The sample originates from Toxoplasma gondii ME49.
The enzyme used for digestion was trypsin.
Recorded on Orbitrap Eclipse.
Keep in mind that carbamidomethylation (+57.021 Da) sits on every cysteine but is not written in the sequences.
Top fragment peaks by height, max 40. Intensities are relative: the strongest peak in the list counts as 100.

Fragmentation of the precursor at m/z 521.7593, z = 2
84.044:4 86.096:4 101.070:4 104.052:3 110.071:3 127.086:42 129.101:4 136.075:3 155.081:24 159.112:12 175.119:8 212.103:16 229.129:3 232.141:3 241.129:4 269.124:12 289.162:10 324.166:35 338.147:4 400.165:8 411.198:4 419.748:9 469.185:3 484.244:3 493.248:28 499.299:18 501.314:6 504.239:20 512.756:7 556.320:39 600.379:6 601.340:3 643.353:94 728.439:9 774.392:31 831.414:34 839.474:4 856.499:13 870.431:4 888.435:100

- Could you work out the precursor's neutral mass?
  A neutral mass of 1041.504 Da follows from (m/z − 1.00728) × 2.

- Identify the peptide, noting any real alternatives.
  * GPGGMSGPLGGR | 99%

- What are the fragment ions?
  y1 at 175.119, y2 at 232.141, y3 at 289.162, y5 at 499.299, y6 at 556.320, y7 at 643.353, y8 at 774.392, y9 at 831.414, y10 at 888.435, y11++ at 493.248, b2 at 155.081, b3 at 212.103, b4 at 269.124, b5 at 400.165, y10-H2O at 870.431, y11-H2O++ at 484.244, b6-H2O at 469.185, a2 at 127.086, a4 at 241.129, precursor-H2O++ at 512.756, immonium L/I at 86.096, immonium M at 104.052

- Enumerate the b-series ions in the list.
  b2, b3, b4 and b5.

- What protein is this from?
  Helicase associated domain (Ha2) protein (TGME49_318440, A0A125YMN8), residues 1451 to 1462.